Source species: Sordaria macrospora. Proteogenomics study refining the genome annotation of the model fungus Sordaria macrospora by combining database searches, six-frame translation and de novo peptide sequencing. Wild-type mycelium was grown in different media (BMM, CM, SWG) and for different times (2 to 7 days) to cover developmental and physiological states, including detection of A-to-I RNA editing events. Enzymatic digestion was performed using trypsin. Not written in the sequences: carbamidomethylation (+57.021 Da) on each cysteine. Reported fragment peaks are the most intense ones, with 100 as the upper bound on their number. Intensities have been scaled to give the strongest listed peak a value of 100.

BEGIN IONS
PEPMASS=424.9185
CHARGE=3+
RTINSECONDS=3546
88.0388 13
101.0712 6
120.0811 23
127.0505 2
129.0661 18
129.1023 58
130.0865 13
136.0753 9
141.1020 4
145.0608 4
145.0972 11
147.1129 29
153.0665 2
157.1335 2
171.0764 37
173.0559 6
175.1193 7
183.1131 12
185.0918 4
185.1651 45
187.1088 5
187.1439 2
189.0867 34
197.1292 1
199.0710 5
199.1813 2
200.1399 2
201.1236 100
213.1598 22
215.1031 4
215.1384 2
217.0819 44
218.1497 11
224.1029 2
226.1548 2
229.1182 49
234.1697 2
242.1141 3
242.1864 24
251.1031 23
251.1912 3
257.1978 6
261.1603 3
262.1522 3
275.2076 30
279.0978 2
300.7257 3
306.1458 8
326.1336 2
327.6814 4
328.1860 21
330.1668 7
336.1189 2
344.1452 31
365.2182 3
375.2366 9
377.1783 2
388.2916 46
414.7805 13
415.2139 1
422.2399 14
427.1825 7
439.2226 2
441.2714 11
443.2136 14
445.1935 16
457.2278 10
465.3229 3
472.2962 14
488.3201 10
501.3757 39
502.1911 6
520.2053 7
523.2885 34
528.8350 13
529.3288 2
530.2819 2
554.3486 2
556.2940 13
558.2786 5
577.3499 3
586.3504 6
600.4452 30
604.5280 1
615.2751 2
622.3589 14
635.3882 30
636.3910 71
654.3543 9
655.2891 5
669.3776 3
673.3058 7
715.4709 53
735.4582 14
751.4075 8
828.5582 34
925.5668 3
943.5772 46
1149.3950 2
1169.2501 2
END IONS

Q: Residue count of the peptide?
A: It contains 11 residues.

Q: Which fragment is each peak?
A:
| m/z | ion |
|---|---|
| 147.11 | y1 |
| 275.21 | y2 |
| 388.29 | y3 |
| 501.38 | y4 |
| 251.19 | y4(2+) |
| 600.45 | y5 |
| 300.73 | y5(2+) |
| 715.47 | y6 |
| 828.56 | y7 |
| 414.78 | y7(2+) |
| 943.58 | y8 |
| 472.30 | y8(2+) |
| 528.84 | y9(2+) |
| 586.35 | y10(2+) |
| 217.08 | b2 |
| 330.17 | b3 |
| 445.19 | b4 |
| 558.28 | b5 |
| 673.31 | b6 |
| 129.10 | y1-H2O |
| 130.09 | y1-NH3 |
| 257.20 | y2-H2O |
| 925.57 | y8-H2O |
| 577.35 | y10-H2O(2+) |
| 199.07 | b2-H2O |
| 427.18 | b4-H2O |
| 655.29 | b6-H2O |
| 189.09 | a2 |
| 530.28 | a5 |
| 328.19 | LDV internal |
| 344.15 | DLD internal |
| 441.27 | LDVI internal |
| 443.21 | DLDV internal |
| 457.23 | DLDL internal |
| 88.04 | imm(D) |

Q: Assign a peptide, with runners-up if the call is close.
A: TDLDLDVILKK (high)

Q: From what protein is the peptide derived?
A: Peptidase C15, pyroglutamyl peptidase I-like protein (SMACR_05193, A0A8S8ZQV3), residues 174 to 184.